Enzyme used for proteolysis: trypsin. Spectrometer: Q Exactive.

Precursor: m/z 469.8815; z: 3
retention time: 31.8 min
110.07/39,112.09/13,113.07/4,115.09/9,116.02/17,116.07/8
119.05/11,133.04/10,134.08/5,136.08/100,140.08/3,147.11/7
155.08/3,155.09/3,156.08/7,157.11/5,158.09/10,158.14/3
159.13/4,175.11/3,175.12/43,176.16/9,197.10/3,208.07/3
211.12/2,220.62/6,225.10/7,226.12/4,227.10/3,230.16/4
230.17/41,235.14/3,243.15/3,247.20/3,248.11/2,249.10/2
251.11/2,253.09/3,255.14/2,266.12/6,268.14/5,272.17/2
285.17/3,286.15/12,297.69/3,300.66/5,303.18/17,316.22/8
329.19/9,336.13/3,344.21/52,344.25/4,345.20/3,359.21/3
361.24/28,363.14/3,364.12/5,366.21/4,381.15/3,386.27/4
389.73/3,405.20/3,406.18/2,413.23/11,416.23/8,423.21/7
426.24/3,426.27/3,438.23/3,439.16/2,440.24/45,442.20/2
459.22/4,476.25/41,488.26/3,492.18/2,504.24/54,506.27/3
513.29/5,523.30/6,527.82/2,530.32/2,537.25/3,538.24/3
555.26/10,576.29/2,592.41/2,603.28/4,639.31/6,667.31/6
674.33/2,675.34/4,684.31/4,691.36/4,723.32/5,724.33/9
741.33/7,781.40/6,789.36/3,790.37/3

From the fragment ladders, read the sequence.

Precursor (3+) at m/z 469.8815: neutral mass 1406.623 Da.

y series, reading in from the C-terminus, initial value water plus a proton (19.018):
y1 175.12: +156.10 = R
y2 303.18: +128.06 = Q
y3 440.24: +137.06 = H
y4 555.26: +115.02 = tentatively D
y5 684.31: +129.05 = E
y6 741.33: +57.02 = G
From the last y ion up to MH+: 666.30 = a gap, left open

In the b series, reading runs from the N-terminus and begins at a proton (1.007):
b1 344.21: +343.20 = N with the terminal +229.16
b2 504.24: +160.03 = C(+57.02)
b3 667.31: +163.07 = Y
b4 724.33: +57.02 = G

Putting the steps together: (+229.16)-NC(+57.02)YGE<gap 115.02>HQR. This is not a full sequence.

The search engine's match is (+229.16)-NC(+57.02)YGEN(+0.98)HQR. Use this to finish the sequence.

N(+0.98) weighs 115.027, for the gap of 115.02.
The peptide's calculated mass is 1406.620 Da.

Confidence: 99%
Fragment annotation:
  175.12 y1 +R
  303.18 y2 +Q
  440.24 y3 +H
  220.62 y3²⁺
  555.26 y4 +N(+0.98)
  684.31 y5 +E
  741.33 y6 +G
  344.21 b1 +(+229.16)-N
  504.24 b2 +C(+57.02)
  667.31 b3 +Y
  724.33 b4 +G
  157.11 y1-H2O
  158.09 y1-NH3
  285.17 y2-H2O
  286.15 y2-NH3
  423.21 y3-NH3
  537.25 y4-H2O
  538.24 y4-NH3
  723.32 y6-H2O
  316.22 a1
  476.25 a2
  639.31 a3
  225.10 internal N(+0.98)H-CO
  253.09 internal N(+0.98)H
  266.12 internal HQ
  381.15 internal N(+0.98)HQ
  439.16 internal GEN(+0.98)H
  110.07 imm H
  112.09 imm R-NH3
  133.04 imm C(cam)
  136.08 imm Y
  230.17 tag ion